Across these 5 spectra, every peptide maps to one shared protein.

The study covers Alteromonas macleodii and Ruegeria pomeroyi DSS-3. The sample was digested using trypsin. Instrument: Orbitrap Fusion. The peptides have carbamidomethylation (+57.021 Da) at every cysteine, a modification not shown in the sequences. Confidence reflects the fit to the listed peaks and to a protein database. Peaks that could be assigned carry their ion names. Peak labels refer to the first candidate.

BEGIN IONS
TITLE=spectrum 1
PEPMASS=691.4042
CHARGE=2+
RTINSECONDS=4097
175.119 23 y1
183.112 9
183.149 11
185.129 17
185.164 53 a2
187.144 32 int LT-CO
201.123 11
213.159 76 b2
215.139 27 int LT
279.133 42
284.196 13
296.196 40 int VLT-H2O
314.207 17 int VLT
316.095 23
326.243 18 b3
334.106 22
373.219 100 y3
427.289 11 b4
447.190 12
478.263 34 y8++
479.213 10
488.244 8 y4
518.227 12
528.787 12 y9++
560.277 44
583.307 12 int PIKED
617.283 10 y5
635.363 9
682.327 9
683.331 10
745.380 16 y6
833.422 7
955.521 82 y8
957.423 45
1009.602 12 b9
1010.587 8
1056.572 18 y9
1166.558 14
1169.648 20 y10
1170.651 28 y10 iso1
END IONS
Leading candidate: IVLTPIKEDPTR (99%)

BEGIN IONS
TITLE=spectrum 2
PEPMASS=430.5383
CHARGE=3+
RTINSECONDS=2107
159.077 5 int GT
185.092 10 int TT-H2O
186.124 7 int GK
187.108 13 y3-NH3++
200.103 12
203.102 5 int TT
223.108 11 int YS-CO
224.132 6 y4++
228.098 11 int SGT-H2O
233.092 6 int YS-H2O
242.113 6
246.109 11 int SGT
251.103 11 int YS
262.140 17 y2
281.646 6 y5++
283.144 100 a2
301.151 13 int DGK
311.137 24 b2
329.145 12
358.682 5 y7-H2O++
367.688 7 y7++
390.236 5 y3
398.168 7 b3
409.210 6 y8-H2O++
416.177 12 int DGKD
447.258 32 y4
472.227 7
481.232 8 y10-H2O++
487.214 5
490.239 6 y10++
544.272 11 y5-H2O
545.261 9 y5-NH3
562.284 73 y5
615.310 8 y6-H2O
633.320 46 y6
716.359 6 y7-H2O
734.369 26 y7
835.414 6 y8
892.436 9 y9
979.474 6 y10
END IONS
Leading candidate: FYSGTTADGKDK (99%)

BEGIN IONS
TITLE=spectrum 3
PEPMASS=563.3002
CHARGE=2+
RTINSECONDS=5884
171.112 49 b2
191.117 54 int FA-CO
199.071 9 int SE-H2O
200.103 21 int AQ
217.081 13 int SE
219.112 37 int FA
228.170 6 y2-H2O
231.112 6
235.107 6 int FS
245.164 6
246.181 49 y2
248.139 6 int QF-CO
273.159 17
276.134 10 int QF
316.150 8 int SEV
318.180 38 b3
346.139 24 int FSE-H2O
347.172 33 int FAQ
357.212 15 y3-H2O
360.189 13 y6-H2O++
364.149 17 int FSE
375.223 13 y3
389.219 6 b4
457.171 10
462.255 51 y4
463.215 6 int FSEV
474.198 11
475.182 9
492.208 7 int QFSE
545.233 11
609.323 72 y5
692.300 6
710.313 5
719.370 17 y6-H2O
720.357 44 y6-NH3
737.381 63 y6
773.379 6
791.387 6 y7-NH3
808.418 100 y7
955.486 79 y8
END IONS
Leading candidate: GIFAQFSEVK (99%)

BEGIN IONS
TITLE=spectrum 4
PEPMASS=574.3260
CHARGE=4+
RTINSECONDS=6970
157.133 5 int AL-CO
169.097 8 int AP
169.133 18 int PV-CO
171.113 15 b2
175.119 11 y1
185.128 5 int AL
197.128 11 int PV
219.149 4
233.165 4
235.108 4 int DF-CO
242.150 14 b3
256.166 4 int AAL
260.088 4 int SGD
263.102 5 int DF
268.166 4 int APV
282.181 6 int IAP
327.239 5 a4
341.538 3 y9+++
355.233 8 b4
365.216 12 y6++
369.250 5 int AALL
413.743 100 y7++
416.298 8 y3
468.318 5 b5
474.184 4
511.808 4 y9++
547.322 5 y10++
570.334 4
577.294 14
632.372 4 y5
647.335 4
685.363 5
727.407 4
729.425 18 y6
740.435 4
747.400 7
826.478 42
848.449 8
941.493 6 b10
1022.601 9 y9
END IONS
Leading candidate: VAALLSGDVDFIAPVPPTDLKR (99%)

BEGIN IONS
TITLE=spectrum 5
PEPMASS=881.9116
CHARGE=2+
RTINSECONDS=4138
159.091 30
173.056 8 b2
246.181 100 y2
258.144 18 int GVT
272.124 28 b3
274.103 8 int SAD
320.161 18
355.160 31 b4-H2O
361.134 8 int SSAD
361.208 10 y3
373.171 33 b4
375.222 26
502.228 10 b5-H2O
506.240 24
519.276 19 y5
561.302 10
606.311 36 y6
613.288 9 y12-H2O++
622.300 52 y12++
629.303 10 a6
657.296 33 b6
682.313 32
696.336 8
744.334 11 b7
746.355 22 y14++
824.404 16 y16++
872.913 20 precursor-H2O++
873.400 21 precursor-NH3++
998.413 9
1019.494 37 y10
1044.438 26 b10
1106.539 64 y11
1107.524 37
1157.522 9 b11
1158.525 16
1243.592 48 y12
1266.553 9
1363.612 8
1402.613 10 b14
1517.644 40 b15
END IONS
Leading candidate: DGVTFHSGNELSSADVK (99%)

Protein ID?
Oligopeptide/dipeptide ABC transporter, periplasmic substrate-binding protein (SPO3774, Q5LLZ1, Ruegeria pomeroyi).

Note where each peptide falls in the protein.
DGVTFHSGNELSSADVK (91-107), GIFAQFSEVK (121-130), FYSGTTADGKDK (162-173), IVLTPIKEDPTR (225-236), VAALLSGDVDFIAPVPPTDLKR (237-258).

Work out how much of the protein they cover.
They cover 14% of the protein, 73 of its 519 residues.